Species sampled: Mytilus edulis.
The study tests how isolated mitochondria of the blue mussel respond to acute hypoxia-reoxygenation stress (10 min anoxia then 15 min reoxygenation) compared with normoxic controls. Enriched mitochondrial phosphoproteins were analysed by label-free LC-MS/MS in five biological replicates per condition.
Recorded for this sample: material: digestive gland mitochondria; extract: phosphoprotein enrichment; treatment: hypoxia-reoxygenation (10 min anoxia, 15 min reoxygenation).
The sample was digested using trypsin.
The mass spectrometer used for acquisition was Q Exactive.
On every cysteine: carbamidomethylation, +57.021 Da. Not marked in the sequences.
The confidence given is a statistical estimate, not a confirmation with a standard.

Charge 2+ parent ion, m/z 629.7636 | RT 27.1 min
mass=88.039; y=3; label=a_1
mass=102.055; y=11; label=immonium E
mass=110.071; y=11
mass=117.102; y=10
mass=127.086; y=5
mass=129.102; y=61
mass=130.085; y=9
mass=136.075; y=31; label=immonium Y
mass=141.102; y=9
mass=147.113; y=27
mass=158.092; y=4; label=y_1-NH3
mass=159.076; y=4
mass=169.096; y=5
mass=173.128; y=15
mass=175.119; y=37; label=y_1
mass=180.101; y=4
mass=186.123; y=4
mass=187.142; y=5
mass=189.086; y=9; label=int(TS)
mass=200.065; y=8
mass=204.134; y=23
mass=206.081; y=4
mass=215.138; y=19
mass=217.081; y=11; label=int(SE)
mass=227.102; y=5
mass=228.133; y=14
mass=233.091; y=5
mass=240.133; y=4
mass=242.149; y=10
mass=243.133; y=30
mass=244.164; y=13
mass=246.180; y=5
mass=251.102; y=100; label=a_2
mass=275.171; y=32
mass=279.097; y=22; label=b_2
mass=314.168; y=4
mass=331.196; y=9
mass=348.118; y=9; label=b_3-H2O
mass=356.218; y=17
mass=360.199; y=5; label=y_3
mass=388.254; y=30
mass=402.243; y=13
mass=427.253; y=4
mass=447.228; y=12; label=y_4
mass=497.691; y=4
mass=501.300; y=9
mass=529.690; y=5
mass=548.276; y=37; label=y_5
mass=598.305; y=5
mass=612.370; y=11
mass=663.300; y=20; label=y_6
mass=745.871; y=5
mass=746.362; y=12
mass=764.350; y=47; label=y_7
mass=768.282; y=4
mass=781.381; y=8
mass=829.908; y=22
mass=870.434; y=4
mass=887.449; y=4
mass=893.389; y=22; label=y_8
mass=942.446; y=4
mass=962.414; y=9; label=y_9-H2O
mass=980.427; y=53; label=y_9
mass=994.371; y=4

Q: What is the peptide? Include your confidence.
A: DYSETDTSGQR
Match probability: 99%

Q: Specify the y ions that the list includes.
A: y1, y3, y4, y5, y6, y7, y8 and y9.

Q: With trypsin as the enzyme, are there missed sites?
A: No, none.

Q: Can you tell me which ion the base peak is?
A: Ion: a_2. m/z: 251.102. Corresponds to the first 2 residues (DY), charge 1+, minus CO.